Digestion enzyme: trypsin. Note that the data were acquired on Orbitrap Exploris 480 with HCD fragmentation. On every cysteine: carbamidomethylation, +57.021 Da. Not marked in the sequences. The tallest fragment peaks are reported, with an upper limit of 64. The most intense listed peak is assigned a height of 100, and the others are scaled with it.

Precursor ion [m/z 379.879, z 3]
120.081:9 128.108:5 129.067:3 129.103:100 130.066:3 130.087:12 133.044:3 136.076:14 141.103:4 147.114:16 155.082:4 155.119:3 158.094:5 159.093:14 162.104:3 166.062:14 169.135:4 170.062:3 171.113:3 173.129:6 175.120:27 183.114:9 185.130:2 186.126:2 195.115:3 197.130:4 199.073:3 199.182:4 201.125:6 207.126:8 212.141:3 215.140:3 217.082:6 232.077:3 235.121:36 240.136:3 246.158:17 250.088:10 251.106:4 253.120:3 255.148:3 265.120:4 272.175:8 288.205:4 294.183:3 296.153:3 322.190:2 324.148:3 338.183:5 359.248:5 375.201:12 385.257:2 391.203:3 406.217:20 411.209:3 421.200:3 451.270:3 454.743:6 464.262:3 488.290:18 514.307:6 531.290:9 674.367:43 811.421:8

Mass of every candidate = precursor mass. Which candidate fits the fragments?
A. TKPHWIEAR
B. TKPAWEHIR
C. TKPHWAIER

Choice A, TKPHWIEAR. b and y ions that find a matching peak: 9 for A, 5 for B and 7 for C.

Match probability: 0.99
What each peak is:
- y1-NH3, 158.094
- imm W, 159.093
- y1, 175.120
- b2-H2O, 212.141
- y2, 246.158
- y3, 375.201
- y6++, 406.217
- PHW internal, 421.200
- y7++, 454.743
- b4, 464.262
- y4, 488.290
- y5, 674.367
- y6, 811.421